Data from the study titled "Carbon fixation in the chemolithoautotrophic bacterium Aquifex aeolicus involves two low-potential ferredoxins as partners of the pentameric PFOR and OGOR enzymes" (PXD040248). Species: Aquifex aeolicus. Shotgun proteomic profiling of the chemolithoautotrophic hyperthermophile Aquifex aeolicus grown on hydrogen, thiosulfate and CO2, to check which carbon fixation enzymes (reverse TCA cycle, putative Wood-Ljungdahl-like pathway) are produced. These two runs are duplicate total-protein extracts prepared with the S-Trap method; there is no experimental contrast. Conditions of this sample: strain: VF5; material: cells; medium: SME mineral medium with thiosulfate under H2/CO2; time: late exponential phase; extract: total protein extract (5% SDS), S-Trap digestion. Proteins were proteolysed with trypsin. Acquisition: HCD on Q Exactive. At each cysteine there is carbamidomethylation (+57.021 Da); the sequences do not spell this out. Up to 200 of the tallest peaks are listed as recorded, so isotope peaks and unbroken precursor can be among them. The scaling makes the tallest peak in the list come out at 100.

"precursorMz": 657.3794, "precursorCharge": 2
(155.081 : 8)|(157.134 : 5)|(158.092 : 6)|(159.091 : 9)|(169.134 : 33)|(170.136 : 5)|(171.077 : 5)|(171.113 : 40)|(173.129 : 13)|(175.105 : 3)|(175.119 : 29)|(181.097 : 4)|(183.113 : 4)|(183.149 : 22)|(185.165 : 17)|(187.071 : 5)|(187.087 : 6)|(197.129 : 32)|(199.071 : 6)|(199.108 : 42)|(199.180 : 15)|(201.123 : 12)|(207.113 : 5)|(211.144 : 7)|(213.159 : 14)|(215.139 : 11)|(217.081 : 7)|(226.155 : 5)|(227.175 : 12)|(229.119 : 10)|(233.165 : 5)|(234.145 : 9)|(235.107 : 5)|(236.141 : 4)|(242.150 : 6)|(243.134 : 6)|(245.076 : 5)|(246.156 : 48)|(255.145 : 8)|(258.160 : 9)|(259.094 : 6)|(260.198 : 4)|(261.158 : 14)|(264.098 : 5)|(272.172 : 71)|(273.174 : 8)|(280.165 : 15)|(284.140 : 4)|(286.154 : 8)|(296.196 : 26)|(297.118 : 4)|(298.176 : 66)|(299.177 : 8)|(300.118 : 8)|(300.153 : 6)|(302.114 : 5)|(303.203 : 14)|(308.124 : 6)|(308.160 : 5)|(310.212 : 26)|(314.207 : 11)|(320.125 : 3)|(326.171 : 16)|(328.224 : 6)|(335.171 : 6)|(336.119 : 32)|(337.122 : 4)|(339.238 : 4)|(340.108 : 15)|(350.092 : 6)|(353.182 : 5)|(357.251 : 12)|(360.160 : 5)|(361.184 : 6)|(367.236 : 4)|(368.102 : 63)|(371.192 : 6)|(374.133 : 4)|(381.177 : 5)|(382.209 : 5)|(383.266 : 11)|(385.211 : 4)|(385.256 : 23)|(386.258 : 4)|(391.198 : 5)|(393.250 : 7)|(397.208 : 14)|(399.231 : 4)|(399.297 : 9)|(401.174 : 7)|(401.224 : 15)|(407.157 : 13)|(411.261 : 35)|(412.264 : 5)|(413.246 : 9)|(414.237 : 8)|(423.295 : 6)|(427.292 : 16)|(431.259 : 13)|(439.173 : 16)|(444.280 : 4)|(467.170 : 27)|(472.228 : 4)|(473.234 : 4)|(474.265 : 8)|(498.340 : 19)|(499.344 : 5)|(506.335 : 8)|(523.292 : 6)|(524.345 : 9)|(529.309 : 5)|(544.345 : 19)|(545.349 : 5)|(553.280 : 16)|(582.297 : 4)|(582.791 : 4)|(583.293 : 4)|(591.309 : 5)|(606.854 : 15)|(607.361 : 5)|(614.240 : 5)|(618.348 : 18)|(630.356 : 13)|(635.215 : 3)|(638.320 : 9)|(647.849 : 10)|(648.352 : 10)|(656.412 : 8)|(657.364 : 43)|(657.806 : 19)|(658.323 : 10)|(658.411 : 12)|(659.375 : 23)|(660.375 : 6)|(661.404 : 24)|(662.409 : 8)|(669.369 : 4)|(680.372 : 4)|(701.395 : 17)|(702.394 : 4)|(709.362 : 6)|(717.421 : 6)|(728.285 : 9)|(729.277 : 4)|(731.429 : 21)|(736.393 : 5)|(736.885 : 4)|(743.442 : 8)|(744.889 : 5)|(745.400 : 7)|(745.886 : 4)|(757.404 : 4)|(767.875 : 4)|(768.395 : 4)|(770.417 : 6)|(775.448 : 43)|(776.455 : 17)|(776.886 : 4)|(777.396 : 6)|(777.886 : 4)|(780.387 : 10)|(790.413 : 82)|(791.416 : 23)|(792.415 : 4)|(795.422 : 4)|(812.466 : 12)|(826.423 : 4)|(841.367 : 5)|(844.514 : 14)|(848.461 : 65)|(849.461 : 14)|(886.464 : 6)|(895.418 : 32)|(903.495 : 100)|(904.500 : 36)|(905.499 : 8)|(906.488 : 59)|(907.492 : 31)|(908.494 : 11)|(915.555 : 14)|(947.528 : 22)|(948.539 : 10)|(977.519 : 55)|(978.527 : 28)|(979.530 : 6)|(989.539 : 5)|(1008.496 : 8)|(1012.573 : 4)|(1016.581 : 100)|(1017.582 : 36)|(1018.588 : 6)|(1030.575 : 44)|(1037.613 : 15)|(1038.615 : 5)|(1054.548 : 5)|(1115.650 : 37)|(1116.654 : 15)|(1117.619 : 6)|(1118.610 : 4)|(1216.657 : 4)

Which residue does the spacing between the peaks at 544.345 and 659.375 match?
Measured gap 115.030 versus residue mass 115.027: a match to aspartate (D).

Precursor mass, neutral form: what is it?
1312.744 Da; that is (m/z − 1.00728) times 2.

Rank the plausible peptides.
TPVLLMDIQGVK, confident

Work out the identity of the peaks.
a2 171.11, b2-H2O 181.10, b2 199.11, b3-H2O 280.17, b3 298.18, b3 13C 299.18, y3 303.20, internal PVL 310.21, internal LMD 360.16, a4 383.27, b4-H2O 393.25, b4 411.26, b4 13C 412.26, y4-NH3 414.24, internal PVLL 423.30, y4 431.26, b5-H2O 506.34, b5 524.35, y5 544.35, y5 13C 545.35, y11++ 606.85, y11++ 13C 607.36, y6 659.38, y6 13C 660.38, internal PVLLMD 669.37, b7 770.42, y7 790.41, y7 13C 791.42, y7 13C2 792.42, y8-NH3 886.46, y8 903.50, y8 13C 904.50, y8 13C2 905.50, y9 1016.58, y9 13C 1017.58, y9 13C2 1018.59, y10 1115.65, y10 13C 1116.65
Probably mixed in: DGYAMNYLIPR (2+, m/z 656.82): y1 175.12, y2 272.17, b3 336.12, y3 385.26, b4 407.16, y4 498.34, y5 661.40, y6 775.45, y7 906.49, y8 977.52